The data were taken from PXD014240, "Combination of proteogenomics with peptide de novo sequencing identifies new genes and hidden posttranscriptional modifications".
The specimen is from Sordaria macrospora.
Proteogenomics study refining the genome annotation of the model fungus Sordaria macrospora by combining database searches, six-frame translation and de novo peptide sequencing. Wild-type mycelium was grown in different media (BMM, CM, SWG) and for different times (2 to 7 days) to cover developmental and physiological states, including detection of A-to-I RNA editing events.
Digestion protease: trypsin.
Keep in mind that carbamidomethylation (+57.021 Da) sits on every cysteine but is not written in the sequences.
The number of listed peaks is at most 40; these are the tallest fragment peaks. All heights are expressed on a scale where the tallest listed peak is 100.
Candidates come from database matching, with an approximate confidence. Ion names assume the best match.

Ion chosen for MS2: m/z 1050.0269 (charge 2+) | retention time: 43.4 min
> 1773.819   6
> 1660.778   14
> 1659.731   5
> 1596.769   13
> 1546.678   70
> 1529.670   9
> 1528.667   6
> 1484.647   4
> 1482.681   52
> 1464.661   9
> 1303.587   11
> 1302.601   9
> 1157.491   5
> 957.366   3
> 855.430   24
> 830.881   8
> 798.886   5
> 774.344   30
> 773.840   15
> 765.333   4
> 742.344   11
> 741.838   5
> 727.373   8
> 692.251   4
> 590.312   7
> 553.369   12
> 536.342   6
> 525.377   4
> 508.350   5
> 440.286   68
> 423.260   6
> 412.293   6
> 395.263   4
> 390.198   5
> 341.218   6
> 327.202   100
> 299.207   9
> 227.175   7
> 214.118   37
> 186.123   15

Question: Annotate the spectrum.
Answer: y3+ +NEK (390.198), y5+ +SI (590.312), y6+ +H (727.373), y8+ +GA (855.430), y13+ (1302.601), y15+ +PM[+15.9949] (1546.678), y15++ (773.840), b2+ +NV (214.118), b3+ +L (327.202), b4+ +L (440.286), b5+ +L (553.369), b16+ (1596.769), b16++ (798.886), y15-CH4SO+ (1482.681), y15-H2O+ (1528.667), y15-CH4SO++ (741.838), y15-NH3++ (765.333), b4-NH3+ (423.260), b5-NH3+ (536.342), a2+ (186.123), a3+ (299.207), a4+ (412.293), a5+ (525.377), int LL (227.175), y15-H2O+ isotope (1529.670)

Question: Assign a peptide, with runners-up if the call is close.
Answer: NVLLLPM[+15.9949]GSSTDGAHSINEK, high, 99%